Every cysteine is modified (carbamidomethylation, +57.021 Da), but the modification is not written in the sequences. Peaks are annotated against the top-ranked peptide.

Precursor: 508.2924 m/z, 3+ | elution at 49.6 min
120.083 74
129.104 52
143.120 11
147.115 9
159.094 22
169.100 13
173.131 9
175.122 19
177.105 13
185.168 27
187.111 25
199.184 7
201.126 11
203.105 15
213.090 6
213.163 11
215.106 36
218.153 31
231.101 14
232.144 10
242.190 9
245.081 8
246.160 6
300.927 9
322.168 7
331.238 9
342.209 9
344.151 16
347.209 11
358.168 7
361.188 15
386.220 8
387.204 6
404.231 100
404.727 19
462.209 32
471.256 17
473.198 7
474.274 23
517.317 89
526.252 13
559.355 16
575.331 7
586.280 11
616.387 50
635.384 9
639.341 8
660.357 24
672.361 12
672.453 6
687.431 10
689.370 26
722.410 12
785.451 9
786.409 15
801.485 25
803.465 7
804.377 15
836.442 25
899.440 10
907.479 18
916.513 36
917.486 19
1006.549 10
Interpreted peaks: {"imm F": 120.083, "y(1)+": 175.122, "a(2)+": 177.105, "y(2)+": 246.160, "y(3)+": 347.209, "y(4)-H2O+": 386.220, "y(4)-NH3+": 387.204, "y(4)+": 404.231, "y(5)+": 517.317, "b(5)+": 575.331, "y(6)+": 616.387, "y(7)+": 687.431, "b(6)+": 689.370, "b(7)+": 836.442, "b(8)+": 907.479, "b(9)+": 1006.549}
Leading candidate: GFLKENFAVIGTAR, near certain, 99%
Mods: none | Formula: C70H111N19O19 | Theoretical neutral mass: 1521.8304 Da | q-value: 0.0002 | Taxon: Brochothrix thermosphacta | Measured neutral mass: 1521.855 Da

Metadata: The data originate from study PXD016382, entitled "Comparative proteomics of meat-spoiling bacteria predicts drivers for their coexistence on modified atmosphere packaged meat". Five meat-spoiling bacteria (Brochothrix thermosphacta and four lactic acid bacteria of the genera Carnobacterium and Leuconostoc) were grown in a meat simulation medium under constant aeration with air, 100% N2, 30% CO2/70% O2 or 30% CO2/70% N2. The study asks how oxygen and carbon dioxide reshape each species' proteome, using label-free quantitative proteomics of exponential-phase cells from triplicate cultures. Cells lysed in 8 M urea by bead beating, reduced (DTT), alkylated (chloroacetamide), trypsin digested, desalted; nanoLC C18 50 min gradient on Q Exactive HF-X, DDA, HCD, positive mode, label-free quantification. Conditions of this sample: material: bacterial cells; medium: meat simulation medium; time: exponential growth phase. Proteins were cut into peptides with trypsin. Measured on Q Exactive HF-X (HCD).